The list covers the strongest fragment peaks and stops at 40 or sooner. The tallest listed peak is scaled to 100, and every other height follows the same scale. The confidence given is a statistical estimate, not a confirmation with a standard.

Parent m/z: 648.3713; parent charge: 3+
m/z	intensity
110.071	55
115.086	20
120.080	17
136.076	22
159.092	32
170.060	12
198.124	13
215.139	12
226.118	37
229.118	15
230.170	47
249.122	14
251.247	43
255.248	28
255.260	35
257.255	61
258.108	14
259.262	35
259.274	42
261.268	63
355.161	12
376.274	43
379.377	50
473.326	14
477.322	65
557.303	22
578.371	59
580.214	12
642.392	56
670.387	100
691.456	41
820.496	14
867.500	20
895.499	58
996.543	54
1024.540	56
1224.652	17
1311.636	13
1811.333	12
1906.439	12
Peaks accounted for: 376.274: y(1) +K(tmt), 477.322: y(2) +T, 578.371: y(3) +T, 691.456: y(4) +L, 820.496: y(5) +E, 557.303: b(5), 670.387: b(6) +L, 895.499: b(8) +PQ, 1024.540: b(9) +E, 642.392: a(6), 867.500: a(8), 996.543: a(9), 355.161: internal PQE, 230.170: whole tag
First choice: ALRDTLPQEVELTTK(tmt) 99%
Formula: C82[13C]4H148N21[15N]O28; Calculated monoisotopic mass: 1942.0938 Da; Bond coverage: 9 of 14; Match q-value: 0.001; Source protein: Uncharacterized protein (MGAL_10B032993, A0A8B6FF49); Neutral mass: 1942.092 Da

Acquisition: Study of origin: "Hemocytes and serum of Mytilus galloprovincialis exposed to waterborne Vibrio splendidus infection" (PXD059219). The sample is from Mytilus galloprovincialis. Sample details: run type: fraction series; material: hemocytes; tmt mix: 5 control and 5 Vibrio splendidus infected pools; fraction: high pH fraction 3. The proteins underwent trypsin digestion. Data acquired on LTQ Orbitrap Elite.